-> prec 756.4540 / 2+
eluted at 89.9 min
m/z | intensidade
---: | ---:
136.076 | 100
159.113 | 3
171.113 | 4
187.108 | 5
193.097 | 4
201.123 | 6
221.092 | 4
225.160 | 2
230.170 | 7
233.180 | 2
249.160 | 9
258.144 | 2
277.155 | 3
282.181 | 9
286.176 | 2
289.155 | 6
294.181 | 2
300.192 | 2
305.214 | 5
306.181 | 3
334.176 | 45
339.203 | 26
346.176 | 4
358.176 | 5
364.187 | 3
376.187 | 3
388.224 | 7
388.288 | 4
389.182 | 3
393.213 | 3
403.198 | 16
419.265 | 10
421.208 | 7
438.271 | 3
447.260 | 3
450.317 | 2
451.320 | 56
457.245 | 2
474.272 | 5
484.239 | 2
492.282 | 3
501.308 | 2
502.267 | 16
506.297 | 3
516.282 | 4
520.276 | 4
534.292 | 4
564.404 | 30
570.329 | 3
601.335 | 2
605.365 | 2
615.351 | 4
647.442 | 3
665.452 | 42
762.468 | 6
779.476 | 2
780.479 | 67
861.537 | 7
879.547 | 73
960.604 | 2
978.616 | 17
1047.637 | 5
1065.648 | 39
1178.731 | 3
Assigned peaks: y1 +K(+304.21) at 451.320, y2 +L at 564.404, y3 +T at 665.452, y4 +D at 780.479, y5 +V at 879.547, y6 +V at 978.616, y7 +S at 1065.648, y8 +I at 1178.731, b2 +LG at 171.113, b3 +Y at 334.176, b4 +I at 447.260, b5 +S at 534.292, y3-H2O at 647.442, y4-H2O at 762.468, y5-H2O at 861.537, y6-H2O at 960.604, y7-H2O at 1047.637, b5-H2O at 516.282, b6-H2O at 615.351, a3 at 306.181, a4 at 419.265, a5 at 506.297, int SV-CO at 159.113, int SV at 187.108, int GY-CO at 193.097, int IS at 201.123, int GY at 221.092, int YI-CO at 249.160, int YI at 277.155, int ISV-H2O at 282.181, int SVV at 286.176, int ISV at 300.192, int YIS-H2O at 346.176, int YIS at 364.187, int GYIS at 421.208, immonium Y at 136.076, tag ion at 305.214
Top candidate: LGYISVVDTLK(+304.21)
Confidence in the match: 99%
Molecular formula: C64[13C]7H119N13[15N]2O20; Precursor mass error: +0.2 ppm; Backbone bonds with an ion: 9 of 10; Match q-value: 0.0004; Measured neutral mass: 1510.893 Da; Residues whose order the peaks leave open: L1-G2

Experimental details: Organism of origin: Rattus norvegicus. The sample: material: hippocampus; time: young adult (8 weeks old at start); tmt mix: ethanol gavage and water gavage rats; fraction: 5. Digested with trypsin. Instrument for these spectra: Q Exactive HF.